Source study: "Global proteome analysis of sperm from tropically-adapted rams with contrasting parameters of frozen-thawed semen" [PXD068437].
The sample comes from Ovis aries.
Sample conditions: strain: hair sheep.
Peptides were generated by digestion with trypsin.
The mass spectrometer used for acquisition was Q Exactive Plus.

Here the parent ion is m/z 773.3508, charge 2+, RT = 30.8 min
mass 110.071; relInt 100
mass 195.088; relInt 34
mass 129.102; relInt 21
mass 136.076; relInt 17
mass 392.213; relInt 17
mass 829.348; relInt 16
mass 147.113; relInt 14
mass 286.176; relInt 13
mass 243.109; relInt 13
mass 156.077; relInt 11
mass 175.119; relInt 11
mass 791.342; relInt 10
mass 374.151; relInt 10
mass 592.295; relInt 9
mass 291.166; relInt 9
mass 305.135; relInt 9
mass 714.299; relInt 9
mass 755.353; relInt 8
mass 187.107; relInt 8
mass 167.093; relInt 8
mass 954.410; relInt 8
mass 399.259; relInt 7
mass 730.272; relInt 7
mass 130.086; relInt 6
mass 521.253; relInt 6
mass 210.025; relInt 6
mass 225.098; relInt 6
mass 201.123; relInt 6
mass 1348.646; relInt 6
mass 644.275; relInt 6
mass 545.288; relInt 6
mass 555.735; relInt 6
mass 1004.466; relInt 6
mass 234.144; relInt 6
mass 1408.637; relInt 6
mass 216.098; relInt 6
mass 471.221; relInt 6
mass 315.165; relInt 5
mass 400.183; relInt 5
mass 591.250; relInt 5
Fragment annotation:
147.113 → y1+ +K
234.144 → y2+ +S
291.166 → y3+ +G
392.213 → y4+ +T
521.253 → y5+ +E
592.295 → y6+ +A
755.353 → y7+ +Y
1408.637 → y13+
195.088 → b2+ +HG
644.275 → b6+
791.342 → b7+ +F
954.410 → b8+ +Y
129.102 → y1-H2O+
130.086 → y1-NH3+
305.135 → b3-H2O+
167.093 → a2+
243.109 → int GQG
110.071 → imm H
136.076 → imm Y
Best match: HGQGTYFYAETGSK [almost certain, 99%]
Chemical formula: C69H96N18O23
Neutral mass: 1544.687 Da
Order taken from the database: Q3-Y6